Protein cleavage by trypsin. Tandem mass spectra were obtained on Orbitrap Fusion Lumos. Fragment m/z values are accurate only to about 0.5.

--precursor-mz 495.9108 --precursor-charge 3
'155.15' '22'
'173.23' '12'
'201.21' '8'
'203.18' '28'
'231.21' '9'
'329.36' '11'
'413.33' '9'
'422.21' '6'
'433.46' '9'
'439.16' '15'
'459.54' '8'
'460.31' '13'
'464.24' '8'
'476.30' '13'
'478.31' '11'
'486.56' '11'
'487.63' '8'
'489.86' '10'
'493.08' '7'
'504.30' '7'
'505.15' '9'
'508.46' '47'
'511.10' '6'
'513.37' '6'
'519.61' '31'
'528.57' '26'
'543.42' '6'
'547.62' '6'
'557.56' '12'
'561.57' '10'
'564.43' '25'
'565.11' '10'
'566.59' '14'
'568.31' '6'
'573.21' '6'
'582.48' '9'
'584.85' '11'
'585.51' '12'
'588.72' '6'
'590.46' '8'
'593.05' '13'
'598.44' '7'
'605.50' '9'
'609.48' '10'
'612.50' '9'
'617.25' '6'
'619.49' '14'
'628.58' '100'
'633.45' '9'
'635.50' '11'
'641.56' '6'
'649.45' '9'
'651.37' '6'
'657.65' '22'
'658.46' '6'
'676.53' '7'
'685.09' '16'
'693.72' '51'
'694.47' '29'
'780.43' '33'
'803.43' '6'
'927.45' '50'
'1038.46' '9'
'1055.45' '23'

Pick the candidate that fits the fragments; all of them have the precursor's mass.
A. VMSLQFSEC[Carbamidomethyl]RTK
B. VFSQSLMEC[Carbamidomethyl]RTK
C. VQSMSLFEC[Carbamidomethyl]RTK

A, sequence VMSLQFSEC[Carbamidomethyl]RTK. Matched b and y ions stand at 11 for A, 3 for B and 3 for C.

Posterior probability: 99%
Peak identities:
628.58 → y10++
693.72 → y11++ or y5
927.45 → y7
780.43 → y6
203.18 → a2
528.57 → y8++
564.43 → y4
1055.45 → y8
685.09 → y11-H2O++
584.85 → y9++
231.21 → b2
464.24 → y7++